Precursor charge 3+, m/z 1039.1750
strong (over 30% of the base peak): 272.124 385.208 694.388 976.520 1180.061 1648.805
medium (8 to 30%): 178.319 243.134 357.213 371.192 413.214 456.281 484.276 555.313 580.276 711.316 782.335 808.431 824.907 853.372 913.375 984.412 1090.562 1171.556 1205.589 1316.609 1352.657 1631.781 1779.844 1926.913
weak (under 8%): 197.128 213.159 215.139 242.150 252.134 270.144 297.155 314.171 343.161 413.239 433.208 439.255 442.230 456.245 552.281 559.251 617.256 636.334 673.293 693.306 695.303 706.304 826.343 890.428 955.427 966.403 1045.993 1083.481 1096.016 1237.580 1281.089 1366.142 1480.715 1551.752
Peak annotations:
- internal IV, 213.159
- internal EI-CO, 215.139
- internal EI, 243.134
- internal PAT-H2O, 252.134
- internal PAT, 270.144
- b3, 272.124
- internal PAQ, 297.155
- internal AEI, 314.171
- a4, 357.213
- b4, 385.208
- y3, 413.214
- internal AEIV, 413.239
- internal PATY, 433.208
- a5, 456.281
- b5, 484.276
- b6, 555.313
- internal PAQFD, 559.251
- internal PATYF, 580.276
- internal PAQFDN, 673.293
- y6, 694.388
- internal PATYFM, 711.316
- y7, 808.431
- y15++, 824.907
- y16++, 890.428
- y9, 976.520
- y10, 1090.562
- y19++, 1096.016
- b12-H2O, 1171.556
- y21++, 1180.061
- y11, 1205.589
- y22++, 1237.580
- y23++, 1281.089
- y24++, 1316.609
- y12, 1352.657
- y25++, 1366.142
- y13, 1480.715
- y14, 1551.752
- y15-NH3, 1631.781
- y15, 1648.805
- y16, 1779.844
- y17, 1926.913
Interpretation: AAEIVASDPATYFMPAQFDNPANPAIHEK - favoured; else AGEILASDPATYFMPAQFDNPANPAIHEK - outside chance
The evidence is split between these peptides.
Neutral mass: 3114.503 Da

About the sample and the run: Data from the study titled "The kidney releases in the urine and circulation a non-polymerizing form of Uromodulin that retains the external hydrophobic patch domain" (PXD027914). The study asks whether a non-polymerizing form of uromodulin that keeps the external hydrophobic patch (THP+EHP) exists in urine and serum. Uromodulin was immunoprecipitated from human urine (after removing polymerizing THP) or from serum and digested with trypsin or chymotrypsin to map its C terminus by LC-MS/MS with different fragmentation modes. Recorded for this sample: organism: Homo sapiens; method: Orbitrap Fusion Lumos, trypsin digest, EThcD. Proteolytic enzyme: trypsin. Spectra were acquired by HCD fragmentation.